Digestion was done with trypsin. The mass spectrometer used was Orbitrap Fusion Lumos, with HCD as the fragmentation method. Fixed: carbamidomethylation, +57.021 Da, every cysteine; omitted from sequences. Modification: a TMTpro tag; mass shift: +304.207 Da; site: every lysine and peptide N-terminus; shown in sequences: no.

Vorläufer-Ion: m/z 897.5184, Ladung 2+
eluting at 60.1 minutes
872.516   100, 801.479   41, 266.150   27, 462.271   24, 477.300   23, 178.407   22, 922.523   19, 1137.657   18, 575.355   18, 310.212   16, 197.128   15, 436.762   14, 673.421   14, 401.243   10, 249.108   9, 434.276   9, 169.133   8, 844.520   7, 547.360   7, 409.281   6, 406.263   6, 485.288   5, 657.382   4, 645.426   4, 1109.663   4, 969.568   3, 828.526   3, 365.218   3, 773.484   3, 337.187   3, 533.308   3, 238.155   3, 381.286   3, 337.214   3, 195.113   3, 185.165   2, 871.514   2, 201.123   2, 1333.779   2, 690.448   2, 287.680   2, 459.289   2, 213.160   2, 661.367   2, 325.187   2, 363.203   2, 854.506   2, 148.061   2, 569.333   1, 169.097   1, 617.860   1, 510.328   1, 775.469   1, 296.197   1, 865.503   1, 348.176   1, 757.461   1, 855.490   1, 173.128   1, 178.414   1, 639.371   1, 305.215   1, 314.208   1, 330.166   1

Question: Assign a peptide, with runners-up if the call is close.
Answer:
  TAPVQAPPAPVIVTE 0.99

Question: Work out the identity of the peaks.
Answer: {"148.06": "y1", "169.10": "int. AP", "169.13": "int. PV-CO", "173.13": "int. VT-CO", "185.17": "int. VI-CO", "195.11": "int. PP", "197.13": "int. PV", "201.12": "int. VT", "213.16": "int. VI", "249.11": "y2", "266.15": "int. APP", "296.20": "int. IVT-H2O", "305.22": "cleaved tag", "310.21": "int. PVI", "314.21": "int. IVT", "325.19": "int. PVQ", "330.17": "y3-H2O", "337.19": "int. APPA", "348.18": "y3", "363.20": "int. PPAP", "365.22": "int. PAPV", "406.26": "b1", "409.28": "int. PVIV", "459.29": "b2-H2O", "462.27": "int. PPAPV", "477.30": "b2", "510.33": "int. PVIVT", "575.36": "int. PPAPVI", "639.37": "y6-H2O", "645.43": "a4", "657.38": "y6", "673.42": "b4", "773.48": "a5", "801.48": "b5", "844.52": "a6", "854.51": "b6-H2O", "855.49": "b6-NH3", "872.52": "b6", "922.52": "y9", "969.57": "b7", "1109.66": "a9", "1137.66": "b9", "1333.78": "b11"}

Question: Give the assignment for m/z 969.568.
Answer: m/z: 969.568 | Ion: b7 | Description: the first 7 residues (TAPVQAP), charge 1+

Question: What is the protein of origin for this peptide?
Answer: Protein CDV3 homolog (CDV3, Q9UKY7), residues 144 to 158.

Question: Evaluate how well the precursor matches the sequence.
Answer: From the calculated m/z, 897.5202, an error of -2.1 ppm follows.

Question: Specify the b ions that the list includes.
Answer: b1, b2, b4, b5, b6, b7, b9 and b11.